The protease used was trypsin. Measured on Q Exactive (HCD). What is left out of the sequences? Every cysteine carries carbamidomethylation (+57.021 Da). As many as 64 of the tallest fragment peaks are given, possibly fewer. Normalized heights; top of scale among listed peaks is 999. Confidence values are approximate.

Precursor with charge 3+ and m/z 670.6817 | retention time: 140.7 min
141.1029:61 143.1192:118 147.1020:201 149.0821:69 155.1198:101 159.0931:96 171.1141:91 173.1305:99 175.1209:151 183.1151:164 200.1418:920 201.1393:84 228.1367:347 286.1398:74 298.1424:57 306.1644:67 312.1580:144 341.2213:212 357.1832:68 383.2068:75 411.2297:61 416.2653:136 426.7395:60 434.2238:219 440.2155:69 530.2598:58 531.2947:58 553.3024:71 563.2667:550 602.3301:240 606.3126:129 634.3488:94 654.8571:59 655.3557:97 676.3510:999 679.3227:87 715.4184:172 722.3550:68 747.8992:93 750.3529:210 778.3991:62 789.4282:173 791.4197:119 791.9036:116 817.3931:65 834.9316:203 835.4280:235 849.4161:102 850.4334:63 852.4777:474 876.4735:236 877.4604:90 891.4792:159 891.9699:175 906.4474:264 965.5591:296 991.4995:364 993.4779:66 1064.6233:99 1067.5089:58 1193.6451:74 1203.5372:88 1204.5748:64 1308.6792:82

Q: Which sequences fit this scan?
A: APVDFGYVGIDSILEQMR
Reliability: very strong

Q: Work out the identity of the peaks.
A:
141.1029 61 a2
143.1192 118 unknown
147.1020 201 unknown
149.0821 69 unknown
155.1198 101 unknown
159.0931 96 unknown
171.1141 91 unknown
173.1305 99 unknown
175.1209 151 y1
183.1151 164 unknown
200.1418 920 unknown
201.1393 84 unknown
228.1367 347 unknown
286.1398 74 unknown
298.1424 57 unknown
306.1644 67 y2
312.1580 144 internal PVD
341.2213 212 unknown
357.1832 68 unknown
383.2068 75 unknown
411.2297 61 unknown
416.2653 136 unknown
426.7395 60 unknown
434.2238 219 y3
440.2155 69 unknown
530.2598 58 b5
531.2947 58 unknown
553.3024 71 unknown
563.2667 550 y4
602.3301 240 unknown
606.3126 129 unknown
634.3488 94 unknown
654.8571 59 unknown
655.3557 97 unknown
676.3510 999 y5
679.3227 87 unknown
715.4184 172 unknown
722.3550 68 a7
747.8992 93 unknown
750.3529 210 b7
778.3991 62 unknown
789.4282 173 y6
791.4197 119 unknown
791.9036 116 unknown
817.3931 65 unknown
834.9316 203 unknown
835.4280 235 unknown
849.4161 102 b8
850.4334 63 unknown
852.4777 474 unknown
876.4735 236 y7
877.4604 90 unknown
891.4792 159 unknown
891.9699 175 unknown
906.4474 264 b9
965.5591 296 unknown
991.4995 364 y8
993.4779 66 unknown
1064.6233 99 unknown
1067.5089 58 unknown
1193.6451 74 unknown
1203.5372 88 unknown
1204.5748 64 unknown
1308.6792 82 unknown

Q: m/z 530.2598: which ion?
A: The peak at m/z 530.2598 belongs to b5, i.e. the first 5 residues (APVDF), charge 1+.

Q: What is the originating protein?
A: Septin-9 (SEPTIN9, Q9UHD8), residues 272 to 289.